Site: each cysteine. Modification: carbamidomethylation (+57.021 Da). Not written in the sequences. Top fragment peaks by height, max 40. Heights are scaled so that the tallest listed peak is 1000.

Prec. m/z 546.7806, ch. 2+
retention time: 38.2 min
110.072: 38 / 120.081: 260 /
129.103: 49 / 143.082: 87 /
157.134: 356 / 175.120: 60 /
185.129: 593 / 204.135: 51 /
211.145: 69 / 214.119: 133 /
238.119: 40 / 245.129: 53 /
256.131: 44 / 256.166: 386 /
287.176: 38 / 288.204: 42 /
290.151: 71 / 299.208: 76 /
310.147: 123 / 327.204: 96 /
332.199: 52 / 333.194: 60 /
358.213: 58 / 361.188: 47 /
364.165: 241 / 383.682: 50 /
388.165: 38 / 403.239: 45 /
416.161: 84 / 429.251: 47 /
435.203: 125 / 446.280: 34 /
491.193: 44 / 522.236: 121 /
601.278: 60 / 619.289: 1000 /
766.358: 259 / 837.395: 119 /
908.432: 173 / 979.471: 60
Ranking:
#1 LAAAFPSACGK (confidence 99%)
Modified residues: only the fixed ones; Calculated mass: 1091.5434 Da; Mass error: +3.0 ppm; Explained intensity: 88%; From protein: Phosphoenolpyruvate carboxykinase, cytosolic [GTP] (PCK1, P35558); Protein positions: 280-290; Species: Homo sapiens; Measured neutral mass: 1091.547 Da; Termini: one end was not made by the enzyme; Residues whose order the peaks leave open: G10-K11
Peaks accounted for: 120.081 is F immonium; 129.103 is y1-H2O; 143.082 is int. AA; 157.134 is a2; 185.129 is b2; 204.135 is y2; 214.119 is int. AAA; 238.119 is int. PSA-H2O; 245.129 is int. FP; 256.131 is int. PSA; 256.166 is b3; 290.151 is int. AAF; 299.208 is a4; 310.147 is y6 2+; 327.204 is b4; 361.188 is int. AAAF; 364.165 is y3; 383.682 is y7 2+; 416.161 is int. PSAC; 435.203 is y4; 522.236 is y5; 601.278 is y6-H2O; 619.289 is y6; 766.358 is y7; 837.395 is y8; 908.432 is y9; 979.471 is y10

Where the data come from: The sample was sourced from Homo sapiens. The digestion used trypsin. Fragmentation was carried out by HCD, with Q Exactive as the instrument.